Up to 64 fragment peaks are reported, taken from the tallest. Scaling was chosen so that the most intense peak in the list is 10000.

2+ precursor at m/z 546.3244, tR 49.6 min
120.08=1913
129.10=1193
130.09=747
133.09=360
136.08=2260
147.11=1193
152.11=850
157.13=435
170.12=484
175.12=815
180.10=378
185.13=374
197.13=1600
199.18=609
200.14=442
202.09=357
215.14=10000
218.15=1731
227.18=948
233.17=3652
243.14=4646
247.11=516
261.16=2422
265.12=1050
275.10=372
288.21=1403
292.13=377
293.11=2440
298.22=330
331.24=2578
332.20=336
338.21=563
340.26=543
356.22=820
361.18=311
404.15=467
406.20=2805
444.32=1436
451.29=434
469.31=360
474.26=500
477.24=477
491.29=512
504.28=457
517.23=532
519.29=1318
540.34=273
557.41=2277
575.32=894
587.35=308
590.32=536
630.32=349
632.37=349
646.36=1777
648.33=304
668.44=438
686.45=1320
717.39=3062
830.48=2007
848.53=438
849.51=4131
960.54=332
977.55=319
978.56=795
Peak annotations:
147.11,y_1
218.15,y_2
331.24,y_3
444.32,y_4
557.41,y_5
686.45,y_6
849.51,y_7
978.56,y_8
243.14,b_2
406.20,b_3
648.33,b_5
129.10,y_1-H2O
130.09,y_1-NH3
200.14,y_2-H2O
960.54,y_8-H2O
517.23,b_4-H2O
630.32,b_5-H2O
215.14,a_2
157.13,int LA-CO
185.13,int LA
199.18,int LL-CO
227.18,int LL
265.12,int EY-CO
275.10,int EY-H2O
293.11,int EY
298.22,int LLA
340.26,int LLL
356.22,int Q(deam)LL
469.31,int Q(deam)LLL
519.29,int YQ(deam)LL
136.08,imm(Y)
Candidate sequences:
- LEYQ(deam)LLLAK (0.99)
Molecular formula: C52H86N10O15; Intensity explained: 62%; Protein: BBSome complex member BBS7 (BBS7, Q8IWZ6); Residues: 613-621; Protein's organism: Homo sapiens; Neutral mass: 1090.634 Da; Residues whose order the peaks leave open: none

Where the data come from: The biological source of the sample is Homo sapiens. Peptides were generated by digestion with trypsin. Fragmentation technique: HCD.